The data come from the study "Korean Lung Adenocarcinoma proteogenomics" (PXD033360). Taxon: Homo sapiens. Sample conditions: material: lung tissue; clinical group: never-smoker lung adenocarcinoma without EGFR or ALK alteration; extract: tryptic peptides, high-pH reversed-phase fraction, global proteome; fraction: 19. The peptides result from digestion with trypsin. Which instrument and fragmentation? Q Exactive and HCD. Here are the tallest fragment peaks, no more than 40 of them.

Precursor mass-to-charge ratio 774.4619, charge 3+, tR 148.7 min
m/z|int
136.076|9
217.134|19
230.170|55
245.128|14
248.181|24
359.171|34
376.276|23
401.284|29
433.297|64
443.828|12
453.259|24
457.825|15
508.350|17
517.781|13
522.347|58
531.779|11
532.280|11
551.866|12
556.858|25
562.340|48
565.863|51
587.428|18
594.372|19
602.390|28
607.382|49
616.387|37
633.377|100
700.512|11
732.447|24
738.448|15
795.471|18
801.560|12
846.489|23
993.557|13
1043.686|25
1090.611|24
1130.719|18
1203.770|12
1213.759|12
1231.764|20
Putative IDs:
* [+229.1629]-K[+229.1629]LTIESTPFNVAEGK[+229.1629] (confidence 99%)
Modified residues: a TMT 6/10/11-plex tag on the N-terminus, a TMT 6/10/11-plex tag on K1 and a TMT 6/10/11-plex tag on K15; Chemical formula: C97[13C]12H180N21[15N]3O30; Monoisotopic mass: 2320.3611 Da; Precursor error: +1.2 ppm; Precursor neutral mass: 2320.364 Da; Termini: one end was not made by the enzyme; Order taken from the database: none
Matched peaks: 217.134 int. PF-CO, 230.170 cleaved tag, 245.128 int. PF, 359.171 int. PFN, 376.276 y1, 401.284 b3^2, 433.297 y2, 457.825 b4^2, 522.347 b5^2, 556.858 b6-H2O^2, 562.340 y3, 565.863 b6^2, 587.428 b1, 607.382 b7-H2O^2, 616.387 b7^2, 633.377 y4, 700.512 b2, 732.447 y5, 738.448 b9^2, 795.471 b10^2, 801.560 b3, 846.489 y6, 993.557 y7, 1043.686 b5, 1090.611 y8, 1130.719 b6, 1203.770 a7, 1213.759 b7-H2O, 1231.764 b7